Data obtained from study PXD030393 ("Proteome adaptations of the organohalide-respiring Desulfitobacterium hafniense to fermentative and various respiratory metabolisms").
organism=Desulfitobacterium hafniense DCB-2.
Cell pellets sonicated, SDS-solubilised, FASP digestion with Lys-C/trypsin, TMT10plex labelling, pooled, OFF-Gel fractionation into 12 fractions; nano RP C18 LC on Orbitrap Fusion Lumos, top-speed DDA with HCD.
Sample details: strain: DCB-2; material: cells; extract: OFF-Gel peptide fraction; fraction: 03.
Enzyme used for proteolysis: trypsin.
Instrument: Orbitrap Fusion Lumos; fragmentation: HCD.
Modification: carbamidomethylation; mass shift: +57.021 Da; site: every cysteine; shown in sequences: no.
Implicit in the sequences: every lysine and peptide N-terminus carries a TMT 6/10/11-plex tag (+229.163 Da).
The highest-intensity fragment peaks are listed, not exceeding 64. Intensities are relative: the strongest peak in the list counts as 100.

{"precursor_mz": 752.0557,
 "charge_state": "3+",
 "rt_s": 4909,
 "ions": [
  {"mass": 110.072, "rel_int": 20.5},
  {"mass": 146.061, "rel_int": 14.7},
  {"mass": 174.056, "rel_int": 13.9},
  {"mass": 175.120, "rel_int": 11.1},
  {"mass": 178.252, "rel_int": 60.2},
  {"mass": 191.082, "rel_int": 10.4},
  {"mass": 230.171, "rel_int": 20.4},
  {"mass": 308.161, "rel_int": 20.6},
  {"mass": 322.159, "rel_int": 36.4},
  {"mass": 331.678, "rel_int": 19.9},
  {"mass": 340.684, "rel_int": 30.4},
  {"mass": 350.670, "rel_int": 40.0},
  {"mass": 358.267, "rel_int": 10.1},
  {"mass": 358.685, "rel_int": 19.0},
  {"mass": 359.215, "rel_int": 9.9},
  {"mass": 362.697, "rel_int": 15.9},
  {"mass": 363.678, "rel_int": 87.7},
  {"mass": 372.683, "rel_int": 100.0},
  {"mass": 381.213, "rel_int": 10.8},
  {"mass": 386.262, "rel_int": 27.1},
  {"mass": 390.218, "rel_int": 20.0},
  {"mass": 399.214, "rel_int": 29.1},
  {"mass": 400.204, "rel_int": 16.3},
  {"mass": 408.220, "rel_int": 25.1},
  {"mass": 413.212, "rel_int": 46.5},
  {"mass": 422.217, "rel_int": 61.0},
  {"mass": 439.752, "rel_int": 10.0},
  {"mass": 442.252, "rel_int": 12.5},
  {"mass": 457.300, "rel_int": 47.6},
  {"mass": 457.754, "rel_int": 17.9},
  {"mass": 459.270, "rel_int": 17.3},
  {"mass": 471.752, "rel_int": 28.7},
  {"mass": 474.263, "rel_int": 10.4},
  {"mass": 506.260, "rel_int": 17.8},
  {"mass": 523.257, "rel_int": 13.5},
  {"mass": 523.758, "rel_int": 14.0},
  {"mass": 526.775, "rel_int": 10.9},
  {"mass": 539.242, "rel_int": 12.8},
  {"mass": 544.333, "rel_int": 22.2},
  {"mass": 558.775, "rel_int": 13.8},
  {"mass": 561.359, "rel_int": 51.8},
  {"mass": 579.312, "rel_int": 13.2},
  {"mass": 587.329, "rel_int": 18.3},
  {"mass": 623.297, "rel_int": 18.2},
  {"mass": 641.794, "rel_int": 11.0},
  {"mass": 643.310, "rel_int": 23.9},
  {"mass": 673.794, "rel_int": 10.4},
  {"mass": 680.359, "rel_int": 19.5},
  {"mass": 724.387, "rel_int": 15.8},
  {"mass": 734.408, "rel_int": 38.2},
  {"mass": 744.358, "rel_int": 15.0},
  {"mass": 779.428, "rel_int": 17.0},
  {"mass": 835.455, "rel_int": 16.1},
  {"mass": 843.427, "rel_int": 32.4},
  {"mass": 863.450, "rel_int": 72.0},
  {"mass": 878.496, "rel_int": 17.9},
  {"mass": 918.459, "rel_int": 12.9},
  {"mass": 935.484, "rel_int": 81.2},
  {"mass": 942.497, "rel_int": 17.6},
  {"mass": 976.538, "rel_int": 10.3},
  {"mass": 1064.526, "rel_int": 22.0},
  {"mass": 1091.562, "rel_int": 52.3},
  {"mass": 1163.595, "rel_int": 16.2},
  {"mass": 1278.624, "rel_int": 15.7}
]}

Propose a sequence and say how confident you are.
GVASW[+3.9949]EIDVEPNHQGINR
P(correct): 90%

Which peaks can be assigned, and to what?
110.072 → immonium H
175.120 → y1
230.171 → tag ion
358.267 → a2
362.697 → y6++
386.262 → b2
457.300 → b3
459.270 → y4
523.758 → y9-H2O++
544.333 → b4
587.329 → y5
724.387 → y6
734.408 → b5
835.455 → a6
863.450 → b6
918.459 → y8-NH3
935.484 → y8
976.538 → b7
1064.526 → y9
1091.562 → b8
1163.595 → y10
1278.624 → y11